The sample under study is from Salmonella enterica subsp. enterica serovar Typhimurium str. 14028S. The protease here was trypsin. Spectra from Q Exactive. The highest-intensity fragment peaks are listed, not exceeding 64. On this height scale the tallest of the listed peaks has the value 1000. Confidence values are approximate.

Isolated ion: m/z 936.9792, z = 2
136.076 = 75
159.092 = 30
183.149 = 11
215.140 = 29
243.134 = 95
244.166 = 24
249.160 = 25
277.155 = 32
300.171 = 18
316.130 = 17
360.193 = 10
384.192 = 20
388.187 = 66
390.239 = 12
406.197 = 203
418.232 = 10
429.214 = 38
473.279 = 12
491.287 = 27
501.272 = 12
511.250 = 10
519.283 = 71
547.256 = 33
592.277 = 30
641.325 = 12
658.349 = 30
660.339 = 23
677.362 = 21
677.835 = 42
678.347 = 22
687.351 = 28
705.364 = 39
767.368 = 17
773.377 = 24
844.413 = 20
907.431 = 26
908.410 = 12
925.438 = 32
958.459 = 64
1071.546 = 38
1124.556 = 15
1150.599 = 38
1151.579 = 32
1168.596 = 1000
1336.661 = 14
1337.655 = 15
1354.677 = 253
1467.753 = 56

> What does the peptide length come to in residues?
Residues: 16.

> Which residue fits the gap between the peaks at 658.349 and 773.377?
Measured gap 115.028 versus residue mass 115.027: a match to aspartate (D).

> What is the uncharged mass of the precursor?
The calculation (m/z − 1.00728) × 2 returns 1871.944 Da.

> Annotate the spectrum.
* 1168.596 = y11
* 1354.677 = y12
* 406.197 = b3
* 243.134 = b2
* 136.076 = imm Y
* 519.283 = b4
* 388.187 = b3-H2O
* 958.459 = y9
* 1467.753 = y13
* 677.835 = y12++
* 705.364 = b5
* 1150.599 = y11-H2O
* 1071.546 = y10
* 1151.579 = y11-NH3
* 277.155 = internal LY
* 159.092 = imm W
* 658.349 = y6
* 215.140 = a2
* 687.351 = b5-H2O
* 491.287 = a4
* 249.160 = internal LY-CO
* 244.166 = y2
* 773.377 = y7
* 677.362 = a5
* 844.413 = y8
* 300.171 = internal LW
* 1337.655 = y12-NH3
* 1336.661 = y12-H2O
* 641.325 = y6-NH3
* 390.239 = internal LYL
* 501.272 = b4-H2O
* 511.250 = internal PINAD

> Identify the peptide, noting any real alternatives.
ELYLWPINADQQGTPK
Estimated confidence: very high, 99%

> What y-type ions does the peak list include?
y2, y6, y7, y8, y9, y10, y11, y12 and y13.

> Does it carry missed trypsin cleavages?
None were missed.

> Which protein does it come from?
Periplasmic binding protein (sitA, A0A0F6B5S8, Salmonella typhimurium), residues 209 to 224; the same sequence is also encoded elsewhere (other genes: 9).

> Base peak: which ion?
The peak at m/z 1168.596 is the ion y11, which here means the last 11 residues (PINADQQGTPK), charge 1+.